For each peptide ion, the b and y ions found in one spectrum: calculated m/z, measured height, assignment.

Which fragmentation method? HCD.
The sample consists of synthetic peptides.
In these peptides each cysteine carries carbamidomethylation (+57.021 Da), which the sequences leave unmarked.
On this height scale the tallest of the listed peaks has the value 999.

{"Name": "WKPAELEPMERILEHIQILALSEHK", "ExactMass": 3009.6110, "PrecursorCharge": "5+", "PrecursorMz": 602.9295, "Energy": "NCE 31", "peak_list": [[1151.6783,40,"y10"],[1107.5906,40,"b18 2+"],[1079.0961,70,"y18 2+"],[1038.5942,230,"y9"],[951.4935,170,"b8"],[930.4773,50,"b15 2+"],[910.5356,260,"y8"],[867.1353,230,"y22 3+"],[854.4407,70,"b7"],[843.4562,210,"y21 3+"],[837.7979,90,"b21 3+"],[800.4420,220,"y20 3+"],[797.4516,480,"y7"],[776.4242,90,"b19 3+"],[762.7473,120,"y19 3+"],[738.7295,130,"b18 3+"],[725.3981,170,"b6"],[719.7332,999,"y18 3+"],[709.3936,90,"y12 2+"],[701.0348,150,"b17 3+"],[687.3822,80,"y17 3+"],[684.3675,729,"y6"],[658.3486,80,"b16 3+"],[644.8723,100,"y11 2+"],[620.6539,50,"b15 3+"],[613.3304,470,"y5"],[612.3140,190,"b5"],[576.3428,110,"y10 2+"],[519.8007,40,"y9 2+"],[500.2463,649,"y4"],[427.7240,50,"b7 2+"],[413.2143,90,"y3"],[412.2343,60,"b3"],[399.2294,40,"y7 2+"],[342.6874,40,"y6 2+"],[315.1815,470,"b2"],[307.1689,90,"y5 2+"],[306.6606,30,"b5 2+"],[284.1717,500,"y2"],[250.6268,40,"y4 2+"],[207.1108,30,"y3 2+"],[147.1128,250,"y1"]]}

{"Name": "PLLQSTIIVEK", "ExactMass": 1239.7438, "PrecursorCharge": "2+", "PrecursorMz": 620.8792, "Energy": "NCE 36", "peak_list": [[1143.6984,70,"y10"],[1030.6143,260,"y9"],[917.5302,180,"y8"],[866.5346,50,"b8"],[789.4716,280,"y7"],[753.4505,100,"b7"],[702.4396,90,"y6"],[640.3665,80,"b6"],[601.3920,80,"y5"],[539.3188,40,"b5"],[488.3079,300,"y4"],[452.2867,150,"b4"],[375.2238,300,"y3"],[324.2282,190,"b3"],[276.1554,210,"y2"],[211.1441,999,"b2"],[147.1128,190,"y1"]]}

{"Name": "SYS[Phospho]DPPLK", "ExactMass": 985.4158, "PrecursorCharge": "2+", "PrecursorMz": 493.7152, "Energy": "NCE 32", "peak_list": [[736.3277,110,"y6"],[569.3293,30,"y5"],[454.3024,999,"y4"],[450.1992,20,"y7 2+"],[357.2496,120,"y3"],[260.1969,40,"y2"],[251.1026,160,"b2"],[227.6548,20,"y4 2+"],[147.1128,140,"y1"]]}

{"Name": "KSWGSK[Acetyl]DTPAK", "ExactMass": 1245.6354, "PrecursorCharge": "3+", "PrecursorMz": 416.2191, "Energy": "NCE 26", "peak_list": [[932.4472,30,"b8"],[845.4363,70,"y8"],[831.3995,120,"b7"],[716.3726,100,"b6"],[701.3828,150,"y6"],[546.2671,240,"b5"],[531.2773,989,"y5"],[466.7273,90,"b8 2+"],[459.2350,150,"b4"],[423.2218,70,"y8 2+"],[402.2136,140,"b3"],[394.7111,30,"y7 2+"],[351.1951,150,"y6 2+"],[315.2027,999,"y3"],[218.1499,220,"y2"],[216.1343,30,"b2"],[208.6288,20,"y4 2+"],[158.1050,60,"y3 2+"],[147.1128,400,"y1"]]}

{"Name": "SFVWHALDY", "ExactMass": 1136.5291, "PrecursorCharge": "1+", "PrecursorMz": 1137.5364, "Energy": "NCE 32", "peak_list": [[956.4625,250,"b8"],[903.4359,50,"y7"],[841.4355,230,"b7"],[804.3675,220,"y6"],[728.3515,999,"b6"],[657.3143,779,"b5"],[618.2882,649,"y5"],[520.2554,220,"b4"],[334.1761,470,"b3"],[297.1081,50,"y2"],[235.1077,330,"b2"]]}

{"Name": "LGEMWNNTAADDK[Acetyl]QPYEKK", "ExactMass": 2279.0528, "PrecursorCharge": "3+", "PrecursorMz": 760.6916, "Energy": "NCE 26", "peak_list": [[1334.6587,80,"y11"],[1263.6216,120,"y10"],[1192.5845,100,"y9"],[1083.9917,569,"y18 2+"],[1077.5575,80,"y8"],[1055.4810,170,"y17 2+"],[990.9597,500,"y16 2+"],[962.5306,100,"y7"],[925.4394,999,"y15 2+"],[832.3997,699,"y14 2+"],[792.4250,20,"y6"],[775.3783,260,"y13 2+"],[731.3181,20,"b6"],[718.3568,140,"y12 2+"],[667.8329,100,"y11 2+"],[664.3665,340,"y5"],[632.3144,80,"y10 2+"],[617.2752,70,"b5"],[596.7958,50,"y9 2+"],[539.2824,60,"y8 2+"],[481.7689,50,"y7 2+"],[431.1959,90,"b4"],[404.2504,30,"y3"],[300.1554,430,"b3"],[275.2078,90,"y2"],[171.1128,220,"b2"],[147.1128,50,"y1"]]}

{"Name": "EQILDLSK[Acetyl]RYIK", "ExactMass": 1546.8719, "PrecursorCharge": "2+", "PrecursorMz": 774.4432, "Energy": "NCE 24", "peak_list": [[1401.7737,599,"b11"],[1290.7780,410,"y10"],[1288.6896,260,"b10"],[1177.6940,819,"y9"],[1125.6262,120,"b9"],[1064.6099,849,"y8"],[949.5829,959,"y7"],[836.4988,539,"y6"],[749.4669,160,"y5"],[712.3876,120,"b6"],[709.9219,519,"y11 2+"],[701.3904,340,"b11 2+"],[645.8926,639,"y10 2+"],[644.8484,639,"b10 2+"],[599.3035,350,"b5"],[589.3506,370,"y9 2+"],[579.3613,180,"y4"],[563.3168,320,"b9 2+"],[532.8086,50,"y8 2+"],[484.2766,130,"b4"],[475.2951,130,"y7 2+"],[423.2602,110,"y3"],[371.1925,639,"b3"],[260.1969,170,"y2"],[258.1085,999,"b2"],[147.1128,519,"y1"]]}

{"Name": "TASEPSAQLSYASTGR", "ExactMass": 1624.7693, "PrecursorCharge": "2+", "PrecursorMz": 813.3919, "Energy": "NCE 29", "peak_list": [[1453.6918,70,"y14"],[1366.6598,40,"y13"],[1237.6172,999,"y12"],[1140.5643,140,"y11"],[1053.5323,120,"y10"],[982.4952,200,"y9"],[854.4366,250,"y8"],[772.3472,20,"b8"],[741.3526,320,"y7"],[727.3495,20,"y14 2+"],[683.8335,20,"y13 2+"],[654.3206,110,"y6"],[644.2886,20,"b7"],[619.3122,749,"y12 2+"],[491.2572,100,"y5"],[420.2201,80,"y4"],[389.1667,60,"b4"],[333.1881,30,"y3"],[260.1241,100,"b3"],[232.1404,20,"y2"],[175.1190,20,"y1"],[173.0921,190,"b2"]]}

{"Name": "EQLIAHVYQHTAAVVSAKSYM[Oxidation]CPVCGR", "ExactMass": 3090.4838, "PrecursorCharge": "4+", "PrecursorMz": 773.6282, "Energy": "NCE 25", "peak_list": [[945.4681,500,"y25 3+"],[936.9419,500,"y17 2+"],[907.7734,250,"y24 3+"],[886.4180,749,"y16 2+"],[850.8995,500,"y15 2+"],[846.3997,250,"y22 3+"],[815.3809,500,"y14 2+"],[781.4097,250,"b14 2+"],[765.8467,999,"y13 2+"],[731.8755,250,"b13 2+"],[716.3125,250,"y12 2+"],[660.8384,500,"b11 2+"],[588.2922,250,"y5"],[371.1925,250,"b3"],[258.1085,500,"b2"]]}

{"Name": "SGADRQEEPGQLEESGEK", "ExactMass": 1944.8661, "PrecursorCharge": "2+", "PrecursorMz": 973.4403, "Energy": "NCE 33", "peak_list": [[1526.6718,210,"b14"],[1397.6292,260,"b13"],[1268.5865,170,"b12"],[1202.5536,80,"y11"],[1155.5026,320,"b11"],[1073.5110,440,"y10"],[873.3697,999,"b8"],[808.3815,260,"y14 2+"],[791.3781,160,"y7"],[744.3271,180,"b7"],[678.2941,170,"y6"],[578.2549,90,"b11 2+"],[549.2515,230,"y5"],[487.2259,70,"b5"],[420.2089,480,"y4"],[333.1768,270,"y3"],[147.1128,150,"y1"]]}

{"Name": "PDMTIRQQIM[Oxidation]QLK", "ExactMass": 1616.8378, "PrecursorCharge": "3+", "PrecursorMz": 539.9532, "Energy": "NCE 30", "peak_list": [[1083.5615,20,"b9"],[970.4775,30,"b8"],[776.4335,10,"y6"],[760.8998,999,"y12 2+"],[703.3864,629,"y11 2+"],[679.8314,50,"b11 2+"],[648.3749,30,"y5"],[637.8661,290,"y10 2+"],[615.8021,50,"b10 2+"],[587.3423,80,"y9 2+"],[542.2844,60,"b9 2+"],[535.2908,60,"y4"],[530.8002,50,"y8 2+"],[485.7424,90,"b8 2+"],[445.1751,10,"b4"],[388.2554,20,"y3"],[357.6838,20,"b6 2+"],[344.1275,50,"b3"],[260.1969,60,"y2"],[213.0870,340,"b2"],[147.1128,110,"y1"]]}